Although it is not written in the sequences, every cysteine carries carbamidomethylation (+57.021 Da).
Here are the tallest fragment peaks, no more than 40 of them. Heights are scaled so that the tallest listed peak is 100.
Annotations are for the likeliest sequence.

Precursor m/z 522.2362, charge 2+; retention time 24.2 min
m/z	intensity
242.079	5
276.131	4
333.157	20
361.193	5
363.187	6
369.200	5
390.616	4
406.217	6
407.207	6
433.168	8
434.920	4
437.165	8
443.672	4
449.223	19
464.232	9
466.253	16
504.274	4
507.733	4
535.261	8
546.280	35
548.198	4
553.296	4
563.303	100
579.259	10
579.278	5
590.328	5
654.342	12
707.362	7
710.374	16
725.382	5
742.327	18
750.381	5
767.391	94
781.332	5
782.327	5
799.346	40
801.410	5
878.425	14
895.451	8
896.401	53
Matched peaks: 363.187 y3; 464.232 y4; 579.259 y5; 742.327 y6; 799.346 y7; 896.401 y8; 781.332 y7-H2O; 782.327 y7-NH3; 437.165 int(GYDT)
First choice: FPGYDTESK [secure, 99%]
Error: -2.8 ppm; Bonds covered: 6 of 8; Precursor neutral mass: 1042.458 Da; Residues the ladder does not order: E7-K9

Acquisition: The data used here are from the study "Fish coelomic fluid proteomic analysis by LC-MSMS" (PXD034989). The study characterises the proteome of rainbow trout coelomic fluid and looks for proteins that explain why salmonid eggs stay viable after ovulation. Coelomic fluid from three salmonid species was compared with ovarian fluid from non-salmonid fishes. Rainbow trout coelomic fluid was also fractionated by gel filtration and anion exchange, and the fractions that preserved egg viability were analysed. Protease used: trypsin. Instrument | timsTOF Pro.